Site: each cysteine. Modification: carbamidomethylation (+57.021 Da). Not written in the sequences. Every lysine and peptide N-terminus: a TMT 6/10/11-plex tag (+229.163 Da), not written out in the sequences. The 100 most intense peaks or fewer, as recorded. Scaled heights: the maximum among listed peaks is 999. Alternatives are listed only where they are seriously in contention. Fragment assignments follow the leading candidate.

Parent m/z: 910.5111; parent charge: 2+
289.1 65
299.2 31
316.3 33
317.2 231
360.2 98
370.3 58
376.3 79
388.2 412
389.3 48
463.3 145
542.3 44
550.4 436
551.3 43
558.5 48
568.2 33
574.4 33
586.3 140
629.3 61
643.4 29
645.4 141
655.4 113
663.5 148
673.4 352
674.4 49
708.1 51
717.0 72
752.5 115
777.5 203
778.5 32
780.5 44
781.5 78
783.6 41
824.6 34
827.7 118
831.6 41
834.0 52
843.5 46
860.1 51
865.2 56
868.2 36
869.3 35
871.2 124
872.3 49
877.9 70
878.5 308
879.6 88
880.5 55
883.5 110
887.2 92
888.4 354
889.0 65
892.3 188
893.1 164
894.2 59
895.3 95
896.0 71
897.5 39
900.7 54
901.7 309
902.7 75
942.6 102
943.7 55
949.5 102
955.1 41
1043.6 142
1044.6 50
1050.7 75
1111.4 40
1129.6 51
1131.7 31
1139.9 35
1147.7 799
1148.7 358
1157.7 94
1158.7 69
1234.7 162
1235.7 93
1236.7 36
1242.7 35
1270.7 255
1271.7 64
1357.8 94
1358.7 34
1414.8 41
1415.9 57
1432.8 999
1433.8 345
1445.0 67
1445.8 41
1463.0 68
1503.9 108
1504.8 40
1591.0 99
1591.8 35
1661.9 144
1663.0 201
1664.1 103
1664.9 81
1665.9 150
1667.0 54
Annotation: 376.3: y1 +K, 463.3: y2 +S, 550.4: y3 +S, 663.5: y4 +I, 777.5: y5 +N, 878.5: y6 +T, 949.5: y7 +A, 1050.7: y8 +T, 1147.7: y9 +P, 574.4: y9²⁺, 1234.7: y10 +S, 1432.8: y12 +PT, 717.0: y12²⁺, 1503.9: y13 +A, 317.2: b1 +S, 388.2: b2 +A, 586.3: b4 +PT, 673.4: b5 +S, 942.6: b8 +PTA, 1043.6: b9 +T, 1157.7: b10 +N, 1270.7: b11 +I, 1357.8: b12 +S, 1414.8: y12-H2O, 1415.9: y12-NH3, 370.3: b2-H2O, 655.4: b5-H2O, 360.2: a2, 558.5: a4, 645.4: a5, 1242.7: a11, 752.5: b6-H2O or y13²⁺, 901.7: parent-H2O²⁺, 389.3: b2+i, 551.3: y3+i, 674.4: b5+i, 778.5: y5+i, 879.6: y6+i, 943.7: b8+i, 1044.6: b9+i, 1148.7: y9+i, 1158.7: b10+i, 1235.7: y10+i, 1271.7: b11+i, 1358.7: b12+i, 1433.8: y12+i, 1504.8: y13+i
Likeliest peptide: SAPTSPTATNISSK
Probability correct: 99%
Mods: only the fixed ones
Elemental formula: C72[13C]8H136N18[15N]2O27
Precursor error: -0.9 ppm
Bond coverage: 12 of 13
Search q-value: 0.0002
Protein: Inactive tyrosine-protein kinase PEAK1 (PEAK1, Q9H792)
Organism: Homo sapiens
Stretches of unproven order: P3-T4

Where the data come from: This sample is of Homo sapiens origin. Proximity-labeling proteomics compared the interaction partners of the closely related G protein subunits Gαi1 and Gαi2 to explain why Gαi1 engages targets such as PDZ-RhoGEF more strongly. Labeled proteins were digested on bead, multiplexed with TMT 11-plex and fractionated, so each run mixes all conditions. Enzymatic digestion was performed using trypsin. Fragmentation: CID; instrument: Orbitrap Fusion. Expect fragment mass errors of up to 0.5 m/z.